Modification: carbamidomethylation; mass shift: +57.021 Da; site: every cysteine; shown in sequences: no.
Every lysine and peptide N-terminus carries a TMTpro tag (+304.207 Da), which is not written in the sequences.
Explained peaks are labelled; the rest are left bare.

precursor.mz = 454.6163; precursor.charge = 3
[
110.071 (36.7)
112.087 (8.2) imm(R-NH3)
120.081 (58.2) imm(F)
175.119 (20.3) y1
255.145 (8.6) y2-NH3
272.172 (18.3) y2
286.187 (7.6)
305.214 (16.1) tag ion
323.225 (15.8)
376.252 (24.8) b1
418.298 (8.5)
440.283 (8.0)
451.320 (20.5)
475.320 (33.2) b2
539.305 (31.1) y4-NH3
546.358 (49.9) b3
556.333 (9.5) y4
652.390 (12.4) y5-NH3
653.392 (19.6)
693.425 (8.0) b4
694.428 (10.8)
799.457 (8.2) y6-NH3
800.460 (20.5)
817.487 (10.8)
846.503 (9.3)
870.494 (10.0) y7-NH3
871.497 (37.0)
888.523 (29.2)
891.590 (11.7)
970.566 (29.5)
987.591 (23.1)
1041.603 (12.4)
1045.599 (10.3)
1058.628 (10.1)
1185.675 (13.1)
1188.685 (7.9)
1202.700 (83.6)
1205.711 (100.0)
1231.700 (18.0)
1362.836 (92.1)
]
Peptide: AVAFLQRPR (0.99)
Mods: only the fixed ones; Molecular formula: C56[13C]7H105N17[15N]2O14; Theoretical neutral mass: 1360.8264 Da; Precursor mass error: +0.5 ppm; Cleavages seen: 7 of 8; Protein match: Trifunctional purine biosynthetic protein adenosine-3 (Gart, A6JLG8); Residues: 425-433; Taxon: Rattus norvegicus; Measured neutral mass: 1360.827 Da; Residues whose order the peaks leave open: Q6-R7

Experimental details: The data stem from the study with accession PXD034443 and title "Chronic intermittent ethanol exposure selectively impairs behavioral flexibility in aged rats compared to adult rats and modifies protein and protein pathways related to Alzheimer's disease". In terms of species, the sample is from Rattus norvegicus. The sample: material: hippocampus; time: aged (70 weeks old at start); tmt mix: ethanol gavage and water gavage rats; fraction: 19. The sample was digested using trypsin. Measurements were performed with Q Exactive HF as the instrument.